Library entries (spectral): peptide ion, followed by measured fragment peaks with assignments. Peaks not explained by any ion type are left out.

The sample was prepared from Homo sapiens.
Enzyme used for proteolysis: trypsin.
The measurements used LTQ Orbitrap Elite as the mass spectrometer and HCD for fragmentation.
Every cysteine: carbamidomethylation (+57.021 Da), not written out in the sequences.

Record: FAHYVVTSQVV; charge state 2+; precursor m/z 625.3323
120.080[2866] [immonium F]
136.075[4578] [immonium Y]
217.154[4700] [y2]
317.145[1216] [internal-TSQ]
356.170[4521] [b3]
400.200[1180] [internal-HYV]
409.709[2380] [b7²⁺]
444.223[1273] [b8-H2O²⁺]
491.243[1351] [a4]
519.234[5591] [b4]
590.304[1593] [a5]
618.302[10000] [b5]
717.372[9985] [b6]
800.404[2642] [b7-H2O]
818.419[4272] [b7]
887.441[2417] [b8-H2O]
905.450[2520] [b8]
1015.495[3291] [b9-H2O]
1033.513[3069] [b9]
Match confidence: secure